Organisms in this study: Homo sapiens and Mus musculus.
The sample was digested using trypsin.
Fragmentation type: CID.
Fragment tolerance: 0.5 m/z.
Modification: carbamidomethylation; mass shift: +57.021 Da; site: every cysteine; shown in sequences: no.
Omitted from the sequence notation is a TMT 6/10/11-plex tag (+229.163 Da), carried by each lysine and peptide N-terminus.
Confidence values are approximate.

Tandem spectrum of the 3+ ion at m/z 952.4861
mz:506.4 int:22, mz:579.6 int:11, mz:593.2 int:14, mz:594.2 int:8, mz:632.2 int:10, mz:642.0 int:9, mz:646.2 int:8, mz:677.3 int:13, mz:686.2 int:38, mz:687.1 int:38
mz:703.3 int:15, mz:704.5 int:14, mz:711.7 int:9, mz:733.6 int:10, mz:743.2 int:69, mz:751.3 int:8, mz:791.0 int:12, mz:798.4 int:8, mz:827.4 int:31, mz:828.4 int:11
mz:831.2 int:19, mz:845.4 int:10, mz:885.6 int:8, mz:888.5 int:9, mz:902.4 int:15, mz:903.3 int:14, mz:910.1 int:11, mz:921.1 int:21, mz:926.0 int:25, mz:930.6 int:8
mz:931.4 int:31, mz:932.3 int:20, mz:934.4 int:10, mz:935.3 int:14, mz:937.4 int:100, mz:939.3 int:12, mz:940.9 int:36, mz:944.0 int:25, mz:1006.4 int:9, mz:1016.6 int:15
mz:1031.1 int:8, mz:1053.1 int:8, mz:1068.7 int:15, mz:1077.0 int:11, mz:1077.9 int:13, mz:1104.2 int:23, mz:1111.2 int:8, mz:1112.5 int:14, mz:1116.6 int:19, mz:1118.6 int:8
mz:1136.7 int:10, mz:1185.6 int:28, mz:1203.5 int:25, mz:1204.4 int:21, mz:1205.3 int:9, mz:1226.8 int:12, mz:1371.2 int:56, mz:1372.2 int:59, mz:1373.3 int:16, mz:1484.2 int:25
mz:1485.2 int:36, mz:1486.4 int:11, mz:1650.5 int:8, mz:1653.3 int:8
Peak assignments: {"b2": 506.4, "y5": 632.2, "y14++": 686.2, "y6": 703.3, "b13++ or y15++": 743.2, "y17++ or b6-H2O": 827.4, "y8": 831.2, "b6": 845.4, "y9": 902.4, "y19++": 921.1, "y21++": 1006.4, "b21++": 1077.0, "b22++": 1112.5, "b9": 1116.6, "b10-H2O": 1185.6, "b10": 1203.5, "b10 isotope": 1204.4, "b24++": 1226.8}
Possible identities:
* YIPGANLGTSPALPGDEAAGAADLDNR - high, 90%
PTMs: only the fixed ones; Formula: C120[13C]4H196N33[15N]O43; Calculated monoisotopic mass: 2854.4300 Da; Mass error: +2.3 ppm; Share of listed intensity explained: 32%; Backbone bonds with an ion: 11 of 26; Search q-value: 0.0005; Protein match: Insulin receptor substrate 1 (Irs1, P35569); Location: 489-515; Precursor neutral mass: 2854.436 Da; Residues whose order the peaks leave open: Y1-I2, P3-N6, L7-G8, P11-L13, P14-A18, G20-A21, D23-L24, D25-R27